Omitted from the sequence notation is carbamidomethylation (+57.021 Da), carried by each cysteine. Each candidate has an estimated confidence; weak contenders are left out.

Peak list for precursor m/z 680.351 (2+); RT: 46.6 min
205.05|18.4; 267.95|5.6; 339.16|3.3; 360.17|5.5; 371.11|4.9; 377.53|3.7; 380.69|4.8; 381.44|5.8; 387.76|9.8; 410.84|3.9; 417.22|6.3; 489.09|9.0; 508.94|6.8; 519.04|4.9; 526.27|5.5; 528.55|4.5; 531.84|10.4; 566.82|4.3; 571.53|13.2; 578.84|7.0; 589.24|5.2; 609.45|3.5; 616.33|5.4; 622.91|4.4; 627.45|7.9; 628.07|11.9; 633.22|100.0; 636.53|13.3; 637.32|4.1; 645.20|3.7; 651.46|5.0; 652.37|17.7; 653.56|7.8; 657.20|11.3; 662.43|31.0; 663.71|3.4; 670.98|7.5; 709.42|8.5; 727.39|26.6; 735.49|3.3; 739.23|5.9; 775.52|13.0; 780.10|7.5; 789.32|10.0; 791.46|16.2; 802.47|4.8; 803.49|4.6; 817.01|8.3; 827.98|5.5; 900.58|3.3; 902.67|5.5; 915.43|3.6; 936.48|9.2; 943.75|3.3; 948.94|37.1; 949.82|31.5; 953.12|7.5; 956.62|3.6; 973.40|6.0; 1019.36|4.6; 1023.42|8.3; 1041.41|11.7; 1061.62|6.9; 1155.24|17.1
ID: DLGTALGVTNVNW, 99%
PTMs: none; Formula: C60H94N16O20; Theoretical neutral mass: 1358.6830 Da; Matched intensity: 33%; Protein: Copper amine oxidase-like N-terminal domain-containing protein (CLNEO_01590, A0A136WHZ4); Protein positions: 780-792; Taxon: Anaerotignum neopropionicum; Observed mass: 1358.687 Da; Cleavage: one end was not made by the enzyme
Labelled peaks:
205.05|18.4 y1; 267.95|5.6 b3-H2O; 339.16|3.3 n/a; 360.17|5.5 n/a; 371.11|4.9 n/a; 377.53|3.7 n/a; 380.69|4.8 n/a; 381.44|5.8 n/a; 387.76|9.8 n/a; 410.84|3.9 n/a; 417.22|6.3 n/a; 489.09|9.0 n/a; 508.94|6.8 n/a; 519.04|4.9 n/a; 526.27|5.5 n/a; 528.55|4.5 n/a; 531.84|10.4 n/a; 566.82|4.3 n/a; 571.53|13.2 n/a; 578.84|7.0 n/a; 589.24|5.2 n/a; 609.45|3.5 n/a; 616.33|5.4 y5-NH3; 622.91|4.4 n/a; 627.45|7.9 n/a; 628.07|11.9 b7; 633.22|100.0 y5; 636.53|13.3 n/a; 637.32|4.1 n/a; 645.20|3.7 n/a; 651.46|5.0 n/a; 652.37|17.7 n/a; 653.56|7.8 n/a; 657.20|11.3 n/a; 662.43|31.0 n/a; 663.71|3.4 n/a; 670.98|7.5 n/a; 709.42|8.5 b8-H2O; 727.39|26.6 b8; 735.49|3.3 n/a; 739.23|5.9 n/a; 775.52|13.0 n/a; 780.10|7.5 n/a; 789.32|10.0 y7; 791.46|16.2 n/a; 802.47|4.8 n/a; 803.49|4.6 n/a; 817.01|8.3 n/a; 827.98|5.5 n/a; 900.58|3.3 n/a; 902.67|5.5 n/a; 915.43|3.6 n/a; 936.48|9.2 n/a; 943.75|3.3 n/a; 948.94|37.1 n/a; 949.82|31.5 n/a; 953.12|7.5 n/a; 956.62|3.6 n/a; 973.40|6.0 y9; 1019.36|4.6 n/a; 1023.42|8.3 b11-H2O; 1041.41|11.7 b11; 1061.62|6.9 n/a; 1155.24|17.1 n/a

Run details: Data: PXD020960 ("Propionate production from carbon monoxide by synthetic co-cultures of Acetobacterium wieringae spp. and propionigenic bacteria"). The study covers Acetobacterium wieringae and Anaerotignum neopropionicum DSM 3847. Conditions of this sample: strain: Acetobacterium wieringae strain JM + Anaerotignum neopropionicum DSM 3847; material: cell pellet; treatment: carbon monoxide with 20 mM acetate; medium: basal medium with 1 mM formate, 0.1 g/L yeast extract, 20 mM acetate, CO/N2/CO2 (50:30:20) headspace; time: day 15; extract: SDS lysate, in-gel trypsin digest; fraction: gel slice 1. The enzyme used for digestion was trypsin. Instrument: LTQ Orbitrap (fragmentation by CID). Fragment tolerance: 0.5 m/z.